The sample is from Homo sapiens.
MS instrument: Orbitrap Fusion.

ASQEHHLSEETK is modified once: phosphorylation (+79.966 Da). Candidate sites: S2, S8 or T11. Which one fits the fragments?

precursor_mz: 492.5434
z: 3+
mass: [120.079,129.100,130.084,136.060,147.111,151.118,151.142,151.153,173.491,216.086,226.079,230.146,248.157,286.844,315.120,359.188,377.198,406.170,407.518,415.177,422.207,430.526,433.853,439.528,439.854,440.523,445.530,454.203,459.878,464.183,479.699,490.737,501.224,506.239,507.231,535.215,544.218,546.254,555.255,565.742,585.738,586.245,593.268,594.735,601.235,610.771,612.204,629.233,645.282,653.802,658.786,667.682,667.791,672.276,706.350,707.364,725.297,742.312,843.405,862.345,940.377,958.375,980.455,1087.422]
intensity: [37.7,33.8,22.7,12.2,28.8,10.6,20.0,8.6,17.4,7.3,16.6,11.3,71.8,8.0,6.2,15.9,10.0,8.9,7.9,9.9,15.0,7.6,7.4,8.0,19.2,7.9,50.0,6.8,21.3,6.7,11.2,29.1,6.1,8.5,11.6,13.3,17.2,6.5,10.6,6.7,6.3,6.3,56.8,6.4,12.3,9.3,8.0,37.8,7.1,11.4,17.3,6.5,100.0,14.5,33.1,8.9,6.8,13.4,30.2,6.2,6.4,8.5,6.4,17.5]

Take y5 at 593.268, y6 at 706.350 and y7 at 843.405: this evidence fits S2 and not S8. y2 at 248.157, y5 at 593.268 and y6 at 706.350 can be matched with the modification on S2, but not with it on T11. It is on S2, making the peptide AS[Phospho]QEHHLSEETK.

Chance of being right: 99%
Fragment ions:
- 147.111: y1 +K
- 248.157: y2 +T
- 377.198: y3 +E
- 506.239: y4 +E
- 593.268: y5 +S
- 706.350: y6 +L
- 843.405: y7 +H
- 422.207: y7++
- 980.455: y8 +H
- 490.737: y8++
- 555.255: y9++ +E
- 129.100: y1-H2O
- 130.084: y1-NH3
- 230.146: y2-H2O
- 359.188: y3-H2O
- 546.254: y9-H2O++
- 610.771: y10-NH3++
- 653.802: y11-H3PO4++
- 535.215: b5-H3PO4
- 672.276: b6-H3PO4
- 501.224: b9-H3PO4++
- 565.742: b10-H3PO4++
- 459.878: prec-H3PO4+++
- 707.364: y6 13C